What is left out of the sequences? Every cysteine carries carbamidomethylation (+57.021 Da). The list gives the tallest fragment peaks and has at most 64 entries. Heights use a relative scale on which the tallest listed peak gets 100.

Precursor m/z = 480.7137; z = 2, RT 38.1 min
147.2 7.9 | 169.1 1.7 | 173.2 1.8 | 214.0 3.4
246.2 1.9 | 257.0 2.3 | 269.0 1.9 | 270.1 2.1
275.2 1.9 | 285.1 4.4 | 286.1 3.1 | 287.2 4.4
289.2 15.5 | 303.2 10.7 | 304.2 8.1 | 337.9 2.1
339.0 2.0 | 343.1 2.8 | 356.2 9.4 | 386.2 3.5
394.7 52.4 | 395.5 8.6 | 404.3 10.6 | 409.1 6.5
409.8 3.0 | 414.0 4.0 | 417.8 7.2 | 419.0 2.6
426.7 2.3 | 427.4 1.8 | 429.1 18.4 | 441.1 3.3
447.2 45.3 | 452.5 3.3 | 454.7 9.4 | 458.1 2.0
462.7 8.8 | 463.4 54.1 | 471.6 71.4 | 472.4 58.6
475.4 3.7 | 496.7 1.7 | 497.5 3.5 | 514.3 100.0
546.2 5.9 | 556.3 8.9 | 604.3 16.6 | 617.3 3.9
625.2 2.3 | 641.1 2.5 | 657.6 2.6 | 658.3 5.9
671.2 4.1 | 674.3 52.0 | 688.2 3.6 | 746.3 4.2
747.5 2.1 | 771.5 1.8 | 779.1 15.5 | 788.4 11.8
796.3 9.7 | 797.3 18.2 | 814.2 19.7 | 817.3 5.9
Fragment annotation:
  147.2 y(1)
  246.2 y(2)
  270.1 b(3)-17
  287.2 b(3)
  303.2 y(3)
  394.7 y(7)(2+)
  429.1 b(4)-18
  447.2 b(4)
  471.6 precursor-18(2+)
  514.3 y(5)
  658.3 b(6)
  674.3 y(6)
  788.4 y(7)
  796.3 b(8)-18
  797.3 b(8)-17
First choice: GDNCPNGVK (0.99)
Modifications: only the fixed ones
Theoretical neutral mass: 959.4131 Da
Matched intensity: 53%
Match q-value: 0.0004
From protein: Uncharacterized protein (TNCV_844411, A0A8X7BLG6)
Protein positions: 130-138
Organism: Trichonephila clavipes
Precursor neutral mass: 959.413 Da
Residues the ladder does not order: G1-D2, P5-N6

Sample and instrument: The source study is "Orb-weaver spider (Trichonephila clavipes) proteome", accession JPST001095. The sample was prepared from Trichonephila clavipes. Sample details: material: dragline silk. Peptides were produced with trypsin as the protease. Analysis was carried out on LTQ Orbitrap. The fragment scans are low resolution (about ±0.5 m/z).